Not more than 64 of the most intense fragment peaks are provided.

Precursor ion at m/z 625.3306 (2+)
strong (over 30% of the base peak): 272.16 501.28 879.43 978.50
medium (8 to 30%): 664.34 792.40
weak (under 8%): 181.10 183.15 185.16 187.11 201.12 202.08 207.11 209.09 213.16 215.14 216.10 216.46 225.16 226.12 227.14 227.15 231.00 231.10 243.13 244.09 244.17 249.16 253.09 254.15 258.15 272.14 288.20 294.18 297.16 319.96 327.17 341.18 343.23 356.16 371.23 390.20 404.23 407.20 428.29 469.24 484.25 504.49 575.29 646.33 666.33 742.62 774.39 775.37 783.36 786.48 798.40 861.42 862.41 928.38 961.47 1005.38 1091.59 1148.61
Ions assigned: {"404.23": "y3", "501.28": "y4", "664.34": "y5", "792.40": "y6", "879.43": "y7", "978.50": "y8", "1091.59": "y9", "1148.61": "y10", "272.16": "b3", "371.23": "b4", "484.25": "y4-NH3", "646.33": "y5-H2O", "774.39": "y6-H2O", "775.37": "y6-NH3", "861.42": "y7-H2O", "862.41": "y7-NH3", "961.47": "y8-NH3", "254.15": "b3-H2O", "244.17": "a3", "343.23": "a4", "185.16": "internal LV-CO", "187.11": "internal VS", "213.16": "internal LV", "216.10": "internal SQ", "226.12": "internal PQ", "327.17": "internal PQT"}
Peptide call: TGLVSQYPQTR - almost certain, 99%
Modified residues: none | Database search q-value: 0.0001 | Protein: AP-1 complex subunit beta-1 (APL2, P36000) | Species: Saccharomyces cerevisiae | Order not shown by the fragments: Q9-R11

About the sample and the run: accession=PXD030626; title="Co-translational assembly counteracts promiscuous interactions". In terms of species, the sample is from Saccharomyces cerevisiae. The sample: material: affinity pull-down eluate. The proteins were cleaved with trypsin. Instrument for these spectra: Orbitrap Fusion Lumos. Charge deconvolution was applied to those fragments whose charge was readable.